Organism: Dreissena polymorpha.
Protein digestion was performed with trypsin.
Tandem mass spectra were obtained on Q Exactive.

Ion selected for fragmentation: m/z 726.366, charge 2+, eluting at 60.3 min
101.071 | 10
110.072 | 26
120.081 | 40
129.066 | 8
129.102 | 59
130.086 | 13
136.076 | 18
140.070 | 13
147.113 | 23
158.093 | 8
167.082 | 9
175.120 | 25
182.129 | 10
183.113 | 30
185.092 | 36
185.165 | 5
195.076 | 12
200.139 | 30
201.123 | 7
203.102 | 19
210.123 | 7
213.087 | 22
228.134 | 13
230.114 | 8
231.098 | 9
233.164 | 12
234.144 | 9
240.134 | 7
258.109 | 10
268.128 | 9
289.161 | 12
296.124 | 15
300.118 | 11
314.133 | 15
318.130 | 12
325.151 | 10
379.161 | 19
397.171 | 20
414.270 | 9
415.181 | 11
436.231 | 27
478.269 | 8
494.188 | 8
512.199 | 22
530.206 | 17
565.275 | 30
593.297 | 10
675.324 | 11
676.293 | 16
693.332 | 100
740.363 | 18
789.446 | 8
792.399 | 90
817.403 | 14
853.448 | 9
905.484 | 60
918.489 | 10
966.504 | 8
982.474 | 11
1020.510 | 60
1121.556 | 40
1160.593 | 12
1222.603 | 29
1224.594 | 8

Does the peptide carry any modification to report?
Yes, as follows: oxidation on M9.

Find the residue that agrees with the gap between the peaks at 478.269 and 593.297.
Taking the difference yields 115.028, in agreement with aspartate (D), residue mass 115.027.

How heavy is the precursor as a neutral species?
It is 1450.717 Da, since (m/z − 1.00728) × 2 gives that value.

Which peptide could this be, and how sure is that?
1) QVNQELFDM[Oxidation]ALK - very high, 99%

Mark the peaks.
129.102 = y1-H2O, 120.081 = imm(F), 200.139 = a2, 147.113 = y1, 740.363 = y6, 228.134 = b2, 130.086 = y1-NH3, 1160.593 = y10-CH4SO, 101.071 = a1, 918.489 = y8-CH4SO, 593.297 = y5, 325.151 = b3-NH3, 853.448 = y7, 414.270 = y4-CH4SO, 789.446 = y7-CH4SO, 478.269 = y4, 1224.594 = y10, 210.123 = b2-H2O

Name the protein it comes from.
Alpha-macroglobulin receptor-binding domain-containing protein (DPMN_187016, A0A9D4DN83), residues 245 to 256 (not unique: other genes encoding it, 1).